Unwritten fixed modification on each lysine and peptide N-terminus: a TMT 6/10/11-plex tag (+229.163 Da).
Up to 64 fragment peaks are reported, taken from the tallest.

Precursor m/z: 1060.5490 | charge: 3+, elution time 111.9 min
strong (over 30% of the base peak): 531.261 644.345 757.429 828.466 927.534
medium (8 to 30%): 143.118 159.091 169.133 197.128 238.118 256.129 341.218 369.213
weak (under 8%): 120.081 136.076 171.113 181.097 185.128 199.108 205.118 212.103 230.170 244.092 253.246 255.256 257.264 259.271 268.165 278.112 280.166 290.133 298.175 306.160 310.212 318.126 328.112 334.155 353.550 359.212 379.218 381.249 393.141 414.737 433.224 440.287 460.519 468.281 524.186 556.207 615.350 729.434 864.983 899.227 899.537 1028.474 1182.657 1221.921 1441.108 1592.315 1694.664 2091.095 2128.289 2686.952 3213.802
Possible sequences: {"EGDIIAVPTGIVFWMYNDQDTPVIAVS": "90%"}
Modifications: only the fixed ones
Monoisotopic mass: 3178.6099 Da
Precursor error: +4.8 ppm
Matched intensity: 85%
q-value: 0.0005
Stretches of unproven order: G2-D3, P8-G10, I11-A25, V26-S27
Fragment ions: {"120.081": "F immonium", "136.076": "Y immonium", "143.118": "AV-CO internal", "159.091": "W immonium", "169.133": "VP-CO internal", "171.113": "AV internal", "181.097": "PT-H2O internal", "185.128": "IA internal", "197.128": "VP internal", "199.108": "PT internal", "205.118": "y2", "230.170": "tag ion", "238.118": "PTG-H2O internal", "244.092": "DQ internal", "256.129": "PTG internal", "268.165": "AVP internal", "278.112": "YN internal", "280.166": "VPT-H2O internal", "290.133": "WM-CO internal", "298.175": "VPT internal", "306.160": "FW-CO internal", "310.212": "PVI internal", "318.126": "WM internal", "334.155": "FW internal", "359.212": "b1", "369.213": "AVPT internal", "381.249": "IAVP internal", "393.141": "YND internal", "433.224": "VFW internal", "468.281": "PTGIV internal", "531.261": "b3", "615.350": "PTGIVF internal", "644.345": "b4", "729.434": "a5", "757.429": "b5", "828.466": "b6", "899.537": "a7", "927.534": "b7", "1182.657": "b10"}

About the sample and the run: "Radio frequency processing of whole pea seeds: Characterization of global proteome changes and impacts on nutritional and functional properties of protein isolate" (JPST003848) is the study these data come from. Organism of origin: Lathyrus oleraceus subsp. oleraceus. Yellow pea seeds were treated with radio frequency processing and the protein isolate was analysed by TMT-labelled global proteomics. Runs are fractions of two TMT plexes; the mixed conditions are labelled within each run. Sample conditions: material: seed protein isolate. The peptides result from digestion with trypsin. The measurements were made on Q Exactive.